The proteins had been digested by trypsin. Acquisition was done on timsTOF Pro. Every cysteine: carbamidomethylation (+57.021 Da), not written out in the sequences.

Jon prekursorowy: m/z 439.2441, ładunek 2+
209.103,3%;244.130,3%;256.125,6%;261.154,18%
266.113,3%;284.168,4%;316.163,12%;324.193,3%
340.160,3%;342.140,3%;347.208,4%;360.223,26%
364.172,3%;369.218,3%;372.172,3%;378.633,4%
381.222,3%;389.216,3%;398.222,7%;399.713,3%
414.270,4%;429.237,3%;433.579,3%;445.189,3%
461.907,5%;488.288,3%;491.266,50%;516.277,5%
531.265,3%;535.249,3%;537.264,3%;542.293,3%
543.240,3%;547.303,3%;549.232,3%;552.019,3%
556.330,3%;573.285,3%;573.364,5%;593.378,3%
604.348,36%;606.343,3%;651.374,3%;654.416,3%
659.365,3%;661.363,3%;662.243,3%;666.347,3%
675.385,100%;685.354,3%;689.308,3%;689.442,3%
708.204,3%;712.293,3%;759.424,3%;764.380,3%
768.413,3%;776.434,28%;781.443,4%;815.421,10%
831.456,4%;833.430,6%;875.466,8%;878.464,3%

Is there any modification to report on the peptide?
No, nothing to report.

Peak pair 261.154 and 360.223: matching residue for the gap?
With a residue mass of 99.068, valine (V) matches the gap of 99.069.

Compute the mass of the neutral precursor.
The value is 876.474 Da, the product of (m/z − 1.00728) and 2.

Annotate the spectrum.
261.154 = y2, 360.223 = y3, 491.266 = y4, 604.348 = y5, 675.385 = y6, 776.434 = y7, 244.130 = y2-NH3, 256.125 = b3-H2O, 369.218 = b4-H2O

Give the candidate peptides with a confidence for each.
  TTALMVNK, 0.99

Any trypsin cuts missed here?
None.

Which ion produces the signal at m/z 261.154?
m/z 261.154, ion y2, the last 2 residues (NK), charge 1+.

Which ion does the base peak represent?
m/z: 675.385 | Ion: y6 | Description: the last 6 residues (ALMVNK), charge 1+